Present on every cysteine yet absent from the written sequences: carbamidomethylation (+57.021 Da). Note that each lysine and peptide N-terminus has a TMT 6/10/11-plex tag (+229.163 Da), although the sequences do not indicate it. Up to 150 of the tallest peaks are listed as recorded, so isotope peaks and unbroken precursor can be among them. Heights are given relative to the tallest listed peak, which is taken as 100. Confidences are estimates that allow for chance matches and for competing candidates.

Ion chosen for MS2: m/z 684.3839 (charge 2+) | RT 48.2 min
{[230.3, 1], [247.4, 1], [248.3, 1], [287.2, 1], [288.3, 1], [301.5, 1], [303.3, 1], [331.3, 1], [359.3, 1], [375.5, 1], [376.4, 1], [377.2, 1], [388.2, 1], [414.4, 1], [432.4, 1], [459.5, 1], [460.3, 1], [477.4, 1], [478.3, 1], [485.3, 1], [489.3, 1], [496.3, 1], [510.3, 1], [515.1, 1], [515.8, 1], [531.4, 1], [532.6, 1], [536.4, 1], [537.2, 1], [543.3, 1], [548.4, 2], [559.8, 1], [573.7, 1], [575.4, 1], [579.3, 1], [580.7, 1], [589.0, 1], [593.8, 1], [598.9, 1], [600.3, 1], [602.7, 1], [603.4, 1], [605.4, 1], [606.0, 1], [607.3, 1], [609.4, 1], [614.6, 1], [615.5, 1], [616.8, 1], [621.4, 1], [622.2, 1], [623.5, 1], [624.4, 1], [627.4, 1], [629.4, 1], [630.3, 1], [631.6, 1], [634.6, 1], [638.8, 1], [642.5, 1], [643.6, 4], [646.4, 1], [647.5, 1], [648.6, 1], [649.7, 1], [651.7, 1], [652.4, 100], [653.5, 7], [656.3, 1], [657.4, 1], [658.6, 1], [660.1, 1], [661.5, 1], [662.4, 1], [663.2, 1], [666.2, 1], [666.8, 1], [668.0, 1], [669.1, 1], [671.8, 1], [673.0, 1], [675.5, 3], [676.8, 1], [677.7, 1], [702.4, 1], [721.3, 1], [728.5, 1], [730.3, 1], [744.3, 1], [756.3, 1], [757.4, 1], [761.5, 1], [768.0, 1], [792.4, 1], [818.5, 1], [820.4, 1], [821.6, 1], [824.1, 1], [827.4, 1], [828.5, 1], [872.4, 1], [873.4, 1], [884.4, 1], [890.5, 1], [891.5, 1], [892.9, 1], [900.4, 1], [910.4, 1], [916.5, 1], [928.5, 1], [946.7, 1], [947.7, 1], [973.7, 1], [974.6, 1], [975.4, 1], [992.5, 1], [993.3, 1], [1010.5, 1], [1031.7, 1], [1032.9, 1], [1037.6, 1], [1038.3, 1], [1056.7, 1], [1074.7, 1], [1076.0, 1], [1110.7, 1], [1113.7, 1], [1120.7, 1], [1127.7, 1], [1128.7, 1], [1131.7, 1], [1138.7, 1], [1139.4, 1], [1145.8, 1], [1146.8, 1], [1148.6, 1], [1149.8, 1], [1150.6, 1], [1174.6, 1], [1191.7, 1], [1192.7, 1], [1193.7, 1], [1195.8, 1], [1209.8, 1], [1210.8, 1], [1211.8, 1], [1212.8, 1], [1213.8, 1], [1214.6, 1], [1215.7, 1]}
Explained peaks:
| m/z | ion |
|---|---|
| 548.4 | y3 |
| 675.5 | prec-H2O²⁺ |
Top hit: TM(ox)ENVATK [probable]
Mods: oxidation on M2
Matched intensity: 4%
Bond coverage: 1 of 7
Protein: protein disulfide-isomerase (PAPYR_5846, A0ABQ8UI21)
Location: 311-318
Species: Paratrimastix pyriformis
Order taken from the database: T1-V5, A6-K8

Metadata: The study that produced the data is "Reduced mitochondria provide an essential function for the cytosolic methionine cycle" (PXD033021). Sample source (organism): Paratrimastix pyriformis. Conditions of this sample: material: cells; tmt channels: differential centrifugation subcellular fractions (LOPIT). The enzyme used for digestion was trypsin. The peptide ions were fragmented by CID; the mass spectrometer was Orbitrap Fusion. Low-resolution MS/MS; allow 0.5 m/z on fragment masses.